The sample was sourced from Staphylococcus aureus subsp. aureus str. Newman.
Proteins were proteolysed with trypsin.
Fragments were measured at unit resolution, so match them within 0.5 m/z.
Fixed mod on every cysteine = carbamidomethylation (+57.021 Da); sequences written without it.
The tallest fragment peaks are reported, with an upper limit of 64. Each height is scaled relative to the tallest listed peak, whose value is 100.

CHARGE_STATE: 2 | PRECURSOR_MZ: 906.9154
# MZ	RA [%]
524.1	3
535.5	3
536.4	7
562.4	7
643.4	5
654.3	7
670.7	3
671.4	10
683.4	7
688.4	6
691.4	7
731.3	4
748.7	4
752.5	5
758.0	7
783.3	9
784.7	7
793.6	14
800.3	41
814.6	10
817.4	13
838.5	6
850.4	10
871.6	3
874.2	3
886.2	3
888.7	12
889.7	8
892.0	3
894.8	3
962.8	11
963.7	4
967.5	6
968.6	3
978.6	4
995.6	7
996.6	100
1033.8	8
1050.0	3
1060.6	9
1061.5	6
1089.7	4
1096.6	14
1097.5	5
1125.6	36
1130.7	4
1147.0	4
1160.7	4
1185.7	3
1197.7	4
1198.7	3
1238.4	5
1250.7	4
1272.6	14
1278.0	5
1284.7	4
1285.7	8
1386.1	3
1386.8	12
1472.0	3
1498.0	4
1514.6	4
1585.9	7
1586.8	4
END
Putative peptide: ANLQNFEPSEFGYMR(+10), probability 99%
Mods: a heavy SILAC label on R15 | Theoretical neutral mass: 1811.8176 Da | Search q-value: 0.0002 | Protein: DNA mismatch repair protein MutS (mutS, A6QGJ4) | Taxon: Staphylococcus aureus | Order taken from the database: P8-E10, G12-R15
Identified fragments: {"y4": 536.4, "b6-NH3": 671.4, "y5": 683.4, "b6": 688.4, "y12²⁺": 758.0, "y13²⁺": 814.6, "b7": 817.4, "y14²⁺": 871.6, "y8": 996.6, "y9": 1125.6, "b10": 1130.7, "y10": 1272.6, "y11": 1386.8}